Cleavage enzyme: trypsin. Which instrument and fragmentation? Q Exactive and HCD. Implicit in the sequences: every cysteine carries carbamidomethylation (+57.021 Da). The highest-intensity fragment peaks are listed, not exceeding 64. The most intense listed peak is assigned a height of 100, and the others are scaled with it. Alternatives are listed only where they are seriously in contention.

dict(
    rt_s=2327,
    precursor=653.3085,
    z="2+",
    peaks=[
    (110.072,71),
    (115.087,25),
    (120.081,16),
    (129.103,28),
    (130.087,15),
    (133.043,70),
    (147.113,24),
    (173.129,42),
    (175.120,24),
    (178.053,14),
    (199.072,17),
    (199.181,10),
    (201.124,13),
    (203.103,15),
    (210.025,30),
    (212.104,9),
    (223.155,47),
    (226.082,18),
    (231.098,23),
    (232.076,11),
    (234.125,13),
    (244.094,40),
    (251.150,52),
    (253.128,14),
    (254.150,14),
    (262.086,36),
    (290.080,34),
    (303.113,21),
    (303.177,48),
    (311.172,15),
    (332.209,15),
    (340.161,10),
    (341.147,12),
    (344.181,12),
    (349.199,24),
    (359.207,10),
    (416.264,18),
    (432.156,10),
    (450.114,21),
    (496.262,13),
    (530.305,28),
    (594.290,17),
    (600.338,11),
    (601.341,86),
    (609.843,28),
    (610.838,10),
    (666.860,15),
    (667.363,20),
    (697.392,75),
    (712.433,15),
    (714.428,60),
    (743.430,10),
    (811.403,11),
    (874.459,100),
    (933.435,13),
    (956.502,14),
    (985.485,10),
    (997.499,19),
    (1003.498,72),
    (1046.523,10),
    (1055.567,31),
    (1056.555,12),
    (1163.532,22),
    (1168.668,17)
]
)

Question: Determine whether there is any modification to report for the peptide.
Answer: None.

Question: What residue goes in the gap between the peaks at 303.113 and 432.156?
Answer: Here the gap is 129.043, a match for glutamate (E) with its residue mass of 129.043.

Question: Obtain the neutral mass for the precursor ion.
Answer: From (m/z − 1.00728) × 2 we get 1304.602 Da.

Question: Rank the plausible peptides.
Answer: AACECLANLGAR
Conf.: 99%

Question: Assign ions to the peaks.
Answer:
  175.120 y1
  303.177 y3
  416.264 y4
  530.305 y5
  601.341 y6
  714.428 y7
  874.459 y8
  1003.498 y9
  1163.532 y10
  303.113 b3
  432.156 b4
  985.485 y9-H2O
  115.087 a2
  450.114 int. CEC
  133.043 imm(C(cam))

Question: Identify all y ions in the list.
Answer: y1, y3, y4, y5, y6, y7, y8, y9 and y10.